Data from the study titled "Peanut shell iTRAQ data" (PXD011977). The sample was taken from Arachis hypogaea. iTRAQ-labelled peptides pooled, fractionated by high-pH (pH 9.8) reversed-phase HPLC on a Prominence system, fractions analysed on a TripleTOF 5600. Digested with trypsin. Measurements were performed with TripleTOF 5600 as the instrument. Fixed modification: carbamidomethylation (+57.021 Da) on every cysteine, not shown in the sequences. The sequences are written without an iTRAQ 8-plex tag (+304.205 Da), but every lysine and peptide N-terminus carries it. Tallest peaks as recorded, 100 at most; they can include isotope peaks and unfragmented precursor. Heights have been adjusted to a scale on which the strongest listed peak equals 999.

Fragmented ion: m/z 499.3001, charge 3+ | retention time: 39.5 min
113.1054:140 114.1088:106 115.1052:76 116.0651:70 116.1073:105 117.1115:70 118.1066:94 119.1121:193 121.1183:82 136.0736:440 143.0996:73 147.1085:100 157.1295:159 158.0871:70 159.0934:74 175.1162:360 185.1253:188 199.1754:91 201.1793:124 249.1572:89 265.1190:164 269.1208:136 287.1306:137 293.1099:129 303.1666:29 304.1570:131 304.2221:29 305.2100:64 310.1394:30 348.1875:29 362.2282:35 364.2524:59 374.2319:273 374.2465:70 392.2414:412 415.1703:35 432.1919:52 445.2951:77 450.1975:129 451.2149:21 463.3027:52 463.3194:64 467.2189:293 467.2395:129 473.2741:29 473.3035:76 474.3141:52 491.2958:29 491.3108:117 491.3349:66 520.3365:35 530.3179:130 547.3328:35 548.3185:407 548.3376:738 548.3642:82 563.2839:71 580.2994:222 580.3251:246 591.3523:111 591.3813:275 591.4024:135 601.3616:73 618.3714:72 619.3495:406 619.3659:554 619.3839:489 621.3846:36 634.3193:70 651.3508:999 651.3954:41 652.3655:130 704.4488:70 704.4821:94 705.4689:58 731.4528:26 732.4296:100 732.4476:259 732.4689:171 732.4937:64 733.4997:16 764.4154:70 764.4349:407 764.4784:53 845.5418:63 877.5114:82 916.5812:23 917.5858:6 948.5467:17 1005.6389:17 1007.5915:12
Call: SVGALIALYER
Probability: 99%
PTMs: only the fixed ones
Monoisotopic mass: 1494.8713 Da
Precursor error: +4.8 ppm
Matched intensity: 57%
Observed mass: 1494.878 Da
Explained peaks:
113.1054  reporter
114.1088  reporter
115.1052  reporter
116.1073  reporter
117.1115  reporter
118.1066  reporter
119.1121  reporter
121.1183  reporter
136.0736  imm(Y)
175.1162  y1
265.1190  internal YE-CO
287.1306  y2-NH3
293.1099  internal YE
304.1570  y2
305.2100  whole tag
348.1875  internal ALY
364.2524  a1
392.2414  b1
450.1975  y3-NH3
463.3194  a2
467.2189  y3
473.3035  b2-H2O
491.3108  b2
520.3365  a3
530.3179  b3-H2O
548.3376  b3
563.2839  y4-NH3
580.2994  y4
601.3616  b4-H2O
619.3659  b4
634.3193  y5-NH3
651.3508  y5
732.4476  b5
764.4349  y6
845.5418  b6
877.5114  y7
916.5812  b7
917.5858  b7 iso1
948.5467  y8